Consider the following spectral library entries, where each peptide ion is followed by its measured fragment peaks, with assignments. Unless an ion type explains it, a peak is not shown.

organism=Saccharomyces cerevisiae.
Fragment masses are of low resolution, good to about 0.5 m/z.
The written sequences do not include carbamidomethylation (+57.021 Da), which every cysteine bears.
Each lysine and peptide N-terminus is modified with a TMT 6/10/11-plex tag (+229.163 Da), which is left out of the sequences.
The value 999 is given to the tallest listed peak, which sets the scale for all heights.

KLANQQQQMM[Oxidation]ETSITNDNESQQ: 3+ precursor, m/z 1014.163
    m/z 362.28 intensiteit 25 y3
    m/z 507.28 intensiteit 43 b5²⁺
    m/z 571.33 intensiteit 96 b6²⁺
    m/z 635.31 intensiteit 156 b7²⁺
    m/z 699.45 intensiteit 189 b8²⁺
    m/z 720.24 intensiteit 28 y6
    m/z 765.09 intensiteit 162 b9²⁺
    m/z 834.29 intensiteit 101 y7
    m/z 838.57 intensiteit 208 b10²⁺
    m/z 903.06 intensiteit 201 b11²⁺
    m/z 917.36 intensiteit 47 y8-H2O
    m/z 918.36 intensiteit 55 y8-NH3
    m/z 935.52 intensiteit 597 y8
    m/z 953.64 intensiteit 506 b12²⁺
    m/z 997.27 intensiteit 252 b13²⁺
    m/z 1044.61 intensiteit 393 b14-H2O²⁺
    m/z 1048.45 intensiteit 65 y9
    m/z 1053.56 intensiteit 999 b14²⁺
    m/z 1104.24 intensiteit 295 b15²⁺
    m/z 1135.44 intensiteit 138 y10
    m/z 1136.46 intensiteit 62 y10 13C
    m/z 1161.36 intensiteit 184 b16²⁺
    m/z 1218.69 intensiteit 91 b17²⁺
    m/z 1236.50 intensiteit 67 y11
    m/z 1275.78 intensiteit 74 b18²⁺
    m/z 1340.05 intensiteit 179 b19²⁺
    m/z 1365.51 intensiteit 41 y12
    m/z 1366.71 intensiteit 43 y12 13C
    m/z 1383.75 intensiteit 100 b20²⁺
    m/z 1447.90 intensiteit 237 b21²⁺
    m/z 1512.60 intensiteit 45 y13
    m/z 1643.53 intensiteit 30 y14
    m/z 1644.61 intensiteit 22 y14 13C
Assignment confidence: strong, 95%

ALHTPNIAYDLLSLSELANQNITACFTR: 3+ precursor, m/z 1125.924
    m/z 423.14 intensiteit 100 y3
    m/z 583.30 intensiteit 434 y4
    m/z 584.29 intensiteit 201 y4 13C
    m/z 654.29 intensiteit 319 y5
    m/z 655.30 intensiteit 176 y5 13C
    m/z 719.90 intensiteit 106 b11²⁺
    m/z 755.35 intensiteit 685 y6
    m/z 756.36 intensiteit 433 y6 13C
    m/z 911.16 intensiteit 97 b15-H2O²⁺
    m/z 920.35 intensiteit 125 b15²⁺
    m/z 976.68 intensiteit 148 b7
    m/z 982.59 intensiteit 280 y8
    m/z 983.50 intensiteit 153 y8 13C
    m/z 984.44 intensiteit 245 b16²⁺
    m/z 1110.54 intensiteit 115 y9
    m/z 1207.54 intensiteit 91 y10-NH3
    m/z 1224.53 intensiteit 283 y10
    m/z 1255.08 intensiteit 196 b21²⁺
    m/z 1295.57 intensiteit 158 y11
    m/z 1311.53 intensiteit 999 b22²⁺
    m/z 1363.00 intensiteit 451 y24²⁺
    m/z 1397.55 intensiteit 602 b24²⁺
    m/z 1408.63 intensiteit 111 y12
    m/z 1409.65 intensiteit 105 y12 13C
    m/z 1551.81 intensiteit 504 b12
Assignment confidence: very strong, 99%

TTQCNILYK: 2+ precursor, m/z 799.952
    m/z 331.10 intensiteit 102 b1
    m/z 376.15 intensiteit 303 y1
    m/z 432.10 intensiteit 87 b2
    m/z 532.24 intensiteit 61 a3
    m/z 539.24 intensiteit 552 y2
    m/z 542.31 intensiteit 48 b3-H2O
    m/z 560.22 intensiteit 137 b3
    m/z 652.25 intensiteit 494 y3
    m/z 653.39 intensiteit 61 y3 13C
    m/z 692.21 intensiteit 65 a4
    m/z 720.36 intensiteit 119 b4
    m/z 721.34 intensiteit 69 b4 13C
    m/z 765.51 intensiteit 208 y4
    m/z 791.19 intensiteit 999 p-H2O²⁺
    m/z 834.18 intensiteit 222 b5
    m/z 835.36 intensiteit 98 b5 13C
    m/z 879.60 intensiteit 207 y5
    m/z 919.30 intensiteit 96 a6
    m/z 947.32 intensiteit 438 b6
    m/z 948.42 intensiteit 144 b6 13C
    m/z 1039.48 intensiteit 283 y6
    m/z 1040.55 intensiteit 73 y6 13C
    m/z 1060.40 intensiteit 464 b7
    m/z 1061.37 intensiteit 161 b7 13C
    m/z 1150.50 intensiteit 47 y7-NH3
    m/z 1167.51 intensiteit 151 y7
    m/z 1195.44 intensiteit 46 a8
    m/z 1223.41 intensiteit 421 b8
    m/z 1224.53 intensiteit 102 b8 13C
    m/z 1268.49 intensiteit 307 y8
    m/z 1269.48 intensiteit 93 y8 13C
Assignment confidence: very strong, 99%

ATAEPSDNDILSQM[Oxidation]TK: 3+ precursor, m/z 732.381
    m/z 376.22 intensiteit 412 y1
    m/z 377.10 intensiteit 90 y1 13C
    m/z 420.38 intensiteit 254 y5²⁺
    m/z 473.35 intensiteit 74 b3
    m/z 477.09 intensiteit 837 y2 or y6²⁺
    m/z 556.72 intensiteit 85 b9-H2O²⁺
    m/z 565.82 intensiteit 400 b9²⁺
    m/z 602.28 intensiteit 697 b4
    m/z 603.31 intensiteit 111 b4 13C
    m/z 622.38 intensiteit 999 b10²⁺
    m/z 624.33 intensiteit 556 y3
    m/z 625.39 intensiteit 128 y3 13C
    m/z 669.98 intensiteit 156 b11-H2O²⁺
    m/z 678.96 intensiteit 930 b11²⁺
    m/z 705.46 intensiteit 277 y10²⁺
    m/z 722.37 intensiteit 208 b12²⁺
    m/z 752.33 intensiteit 198 y4
    m/z 786.25 intensiteit 116 b13²⁺ or b6
    m/z 797.38 intensiteit 114 y12²⁺
    m/z 821.46 intensiteit 179 y5-H2O
    m/z 839.44 intensiteit 642 y5
    m/z 840.52 intensiteit 159 y5 13C
    m/z 860.04 intensiteit 895 b14²⁺
    m/z 901.61 intensiteit 123 b15-H2O²⁺
    m/z 910.50 intensiteit 273 b15²⁺
    m/z 934.52 intensiteit 111 y6-H2O
    m/z 952.50 intensiteit 318 y6
    m/z 953.57 intensiteit 83 y6 13C
    m/z 1130.51 intensiteit 306 b9
    m/z 1131.58 intensiteit 81 b9 13C
    m/z 1243.51 intensiteit 308 b10
    m/z 1244.53 intensiteit 69 b10 13C
    m/z 1356.66 intensiteit 287 b11
    m/z 1357.62 intensiteit 101 b11 13C
Assignment confidence: very strong, 99%

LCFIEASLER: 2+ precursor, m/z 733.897
    m/z 343.26 intensiteit 232 b1
    m/z 575.31 intensiteit 999 y5
    m/z 622.34 intensiteit 259 a3
    m/z 650.30 intensiteit 413 b3
    m/z 651.31 intensiteit 154 b3 13C
    m/z 704.22 intensiteit 276 y6
    m/z 724.66 intensiteit 680 p-H2O²⁺
    m/z 763.56 intensiteit 625 b4
    m/z 892.46 intensiteit 699 b5
    m/z 963.33 intensiteit 512 b6
    m/z 964.33 intensiteit 584 y8
    m/z 1050.30 intensiteit 366 b7
    m/z 1051.21 intensiteit 219 b7 13C
    m/z 1124.63 intensiteit 828 y9
    m/z 1292.52 intensiteit 419 b9
    m/z 1293.39 intensiteit 128 b9 13C
Assignment confidence: very strong, 99%

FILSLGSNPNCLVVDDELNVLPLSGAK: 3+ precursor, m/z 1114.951
    m/z 376.22 intensiteit 29 y1
    m/z 504.50 intensiteit 26 y3
    m/z 591.34 intensiteit 25 y4
    m/z 603.54 intensiteit 27 b3
    m/z 800.31 intensiteit 23 y13²⁺
    m/z 801.49 intensiteit 409 y6
    m/z 802.56 intensiteit 91 y6 13C
    m/z 914.53 intensiteit 235 y7
    m/z 915.49 intensiteit 145 y7 13C
    m/z 1013.59 intensiteit 36 y8
    m/z 1061.52 intensiteit 77 b8
    m/z 1127.69 intensiteit 36 y9
    m/z 1128.52 intensiteit 18 y9 13C
    m/z 1141.85 intensiteit 25 y19²⁺
    m/z 1215.53 intensiteit 999 b20²⁺
    m/z 1272.04 intensiteit 339 b21²⁺
    m/z 1485.08 intensiteit 53 y12
    m/z 1644.91 intensiteit 22 b13
    m/z 1645.98 intensiteit 24 b13 13C
Assignment confidence: very strong, 99%